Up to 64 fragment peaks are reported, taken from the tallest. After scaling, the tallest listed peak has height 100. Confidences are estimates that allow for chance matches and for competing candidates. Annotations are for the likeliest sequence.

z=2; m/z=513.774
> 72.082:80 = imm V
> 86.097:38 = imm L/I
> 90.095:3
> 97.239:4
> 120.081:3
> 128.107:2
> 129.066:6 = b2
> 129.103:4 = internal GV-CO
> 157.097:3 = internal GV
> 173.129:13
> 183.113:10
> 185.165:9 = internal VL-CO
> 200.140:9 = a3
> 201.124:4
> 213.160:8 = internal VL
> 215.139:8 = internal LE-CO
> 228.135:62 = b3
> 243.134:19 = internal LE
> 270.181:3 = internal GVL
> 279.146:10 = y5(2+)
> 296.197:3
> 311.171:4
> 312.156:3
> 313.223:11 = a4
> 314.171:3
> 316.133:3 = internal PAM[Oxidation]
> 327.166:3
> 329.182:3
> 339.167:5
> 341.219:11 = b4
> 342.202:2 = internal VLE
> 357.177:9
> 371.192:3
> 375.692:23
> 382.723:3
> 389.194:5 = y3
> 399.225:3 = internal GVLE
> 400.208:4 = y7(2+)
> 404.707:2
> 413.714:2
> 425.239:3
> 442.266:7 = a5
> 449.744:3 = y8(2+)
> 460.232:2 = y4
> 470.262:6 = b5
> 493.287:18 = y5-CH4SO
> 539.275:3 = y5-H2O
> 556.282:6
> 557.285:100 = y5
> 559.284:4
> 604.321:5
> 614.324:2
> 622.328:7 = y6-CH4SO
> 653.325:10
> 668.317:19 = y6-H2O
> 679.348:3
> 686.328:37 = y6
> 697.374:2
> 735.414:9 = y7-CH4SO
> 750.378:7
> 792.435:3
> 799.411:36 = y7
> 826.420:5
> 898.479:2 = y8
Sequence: AGVLEPAM[Oxidation]SK[Label:13C(6)15N(2)]
Reliability: confident
PTMs: oxidation on M8 and a heavy SILAC label on K10
Molecular formula: C37[13C]6H75N9[15N]2O15S
Theoretical neutral mass: 1025.5307 Da
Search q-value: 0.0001
From protein: T-complex protein 1 subunit alpha (CCT1, P12613)
Position in protein: 504-513
Observed mass: 1025.533 Da

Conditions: The sample material stems from Drosophila melanogaster. Sample details: strain: S2R+; material: cells; silac mix: Hakai knockdown (heavy) vs lacZ control knockdown (light), forward. The digestion used trypsin. For these measurements the instrument was Q Exactive Plus and fragmentation was done by HCD.